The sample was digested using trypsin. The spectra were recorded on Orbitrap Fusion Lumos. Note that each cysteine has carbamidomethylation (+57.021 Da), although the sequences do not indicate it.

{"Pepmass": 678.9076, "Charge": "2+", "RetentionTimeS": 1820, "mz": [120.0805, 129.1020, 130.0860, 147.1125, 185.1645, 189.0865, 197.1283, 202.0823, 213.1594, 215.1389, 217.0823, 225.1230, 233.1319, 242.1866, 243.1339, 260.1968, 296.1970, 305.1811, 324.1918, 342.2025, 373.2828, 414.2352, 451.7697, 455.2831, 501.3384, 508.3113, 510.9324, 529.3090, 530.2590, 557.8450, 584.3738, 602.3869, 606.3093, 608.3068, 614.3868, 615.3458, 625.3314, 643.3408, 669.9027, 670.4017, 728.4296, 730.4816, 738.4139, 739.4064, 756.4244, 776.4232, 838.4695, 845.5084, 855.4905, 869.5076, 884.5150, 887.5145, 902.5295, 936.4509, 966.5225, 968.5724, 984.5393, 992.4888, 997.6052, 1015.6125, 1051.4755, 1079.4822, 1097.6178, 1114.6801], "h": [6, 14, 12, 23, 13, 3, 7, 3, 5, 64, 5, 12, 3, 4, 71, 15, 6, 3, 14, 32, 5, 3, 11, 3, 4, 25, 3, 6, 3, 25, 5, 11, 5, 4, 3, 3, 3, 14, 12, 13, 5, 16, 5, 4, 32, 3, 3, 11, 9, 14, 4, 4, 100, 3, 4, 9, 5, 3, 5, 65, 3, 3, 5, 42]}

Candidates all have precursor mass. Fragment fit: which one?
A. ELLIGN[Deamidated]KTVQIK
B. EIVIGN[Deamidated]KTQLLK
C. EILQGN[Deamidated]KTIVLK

The answer is B. b and y ions matched to peaks: 7 for A, 19 for B and 7 for C.

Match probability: 0.99
Marked peaks: y1 (147.11), y2 (260.20), y3 (373.28), y4 (501.34), y5 (602.39), y6 (730.48), y7 (845.51), y8 (902.53), y8(2+) (451.77), y9 (1015.61), y9(2+) (508.31), y10 (1114.68), y10(2+) (557.85), y11(2+) (614.39), b2 (243.13), b3 (342.20), b4 (455.28), b9 (984.54), b10 (1097.62), y1-H2O (129.10), y1-NH3 (130.09), y2-H2O (242.19), y5-H2O (584.37), y8-H2O (884.52), y9-H2O (997.61), b2-H2O (225.12), b3-H2O (324.19), b8-H2O (838.47), b9-H2O (966.52), a2 (215.14), parent-H2O(2+) (669.90), parent-NH3(2+) (670.40), IV-CO internal (185.16), IV internal (213.16), IGN[Deamidated]K internal (414.24)